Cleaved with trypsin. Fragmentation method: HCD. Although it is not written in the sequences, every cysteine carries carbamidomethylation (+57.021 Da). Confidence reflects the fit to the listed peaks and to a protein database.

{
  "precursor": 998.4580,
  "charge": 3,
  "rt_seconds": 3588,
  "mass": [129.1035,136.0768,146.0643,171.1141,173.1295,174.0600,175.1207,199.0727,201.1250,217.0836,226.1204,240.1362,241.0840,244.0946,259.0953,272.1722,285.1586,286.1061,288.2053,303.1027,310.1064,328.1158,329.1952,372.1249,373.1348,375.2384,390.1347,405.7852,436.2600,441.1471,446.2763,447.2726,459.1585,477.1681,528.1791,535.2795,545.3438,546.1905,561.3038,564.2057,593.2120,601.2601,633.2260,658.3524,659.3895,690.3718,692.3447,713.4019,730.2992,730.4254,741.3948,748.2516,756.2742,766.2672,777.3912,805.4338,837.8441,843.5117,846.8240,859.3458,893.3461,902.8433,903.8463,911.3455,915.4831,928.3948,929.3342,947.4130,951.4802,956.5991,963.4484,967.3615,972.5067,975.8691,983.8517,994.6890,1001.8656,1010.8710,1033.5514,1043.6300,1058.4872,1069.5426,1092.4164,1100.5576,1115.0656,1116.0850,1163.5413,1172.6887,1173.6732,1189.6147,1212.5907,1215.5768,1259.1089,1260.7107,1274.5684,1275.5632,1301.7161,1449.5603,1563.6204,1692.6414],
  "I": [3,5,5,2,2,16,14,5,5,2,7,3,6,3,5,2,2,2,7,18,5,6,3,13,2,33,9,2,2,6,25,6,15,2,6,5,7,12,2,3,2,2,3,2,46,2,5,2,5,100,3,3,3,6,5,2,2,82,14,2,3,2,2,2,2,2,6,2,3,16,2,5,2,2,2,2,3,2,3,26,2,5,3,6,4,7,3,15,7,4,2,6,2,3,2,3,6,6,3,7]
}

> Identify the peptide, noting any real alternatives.
1. [+42.0106]-MESSSSDYYNKDNEEESLLANVASLR | 99%

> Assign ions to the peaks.
730.4254  y7
843.5117  y8
659.3895  y6
375.2384  y3
1043.6300  y10
446.2763  y4
303.1027  b2
956.5991  y9
174.0600  b1
1172.6887  y11
459.1585  b4-18
175.1207  y1
846.8240  b14^2+
372.1249  b3-18
546.1905  b5-18
390.1347  b3
1692.6414  b14
545.3438  y5
288.2053  y2
929.3342  b8
1301.7161  y12
766.2672  b7
241.0840  int. EE-18
1449.5603  b12
1215.5768  y21^2+
146.0643  a1
199.0727  int. ES-18
259.0953  int. EE
201.1250  int. SL
967.3615  b16-17^2+
136.0768  Imm-Y
748.2516  b7-18
951.4802  y17^2+
1563.6204  b13
244.0946  int. NE
564.2057  b5
1163.5413  y20-17^2+
633.2260  b6-18
911.3455  b15^2+
1010.8710  b17-17^2+
217.0836  int. ES
1259.1089  y22^2+
171.1141  int. VA
713.4019  y7-17
173.1295  int. SL-28
975.8691  b16^2+
477.1681  b4
285.1586  int. ANV
902.8433  b15-17^2+

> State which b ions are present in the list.
b1, b2, b3, b4, b5, b7, b8, b12, b13, b14, b15 and b16.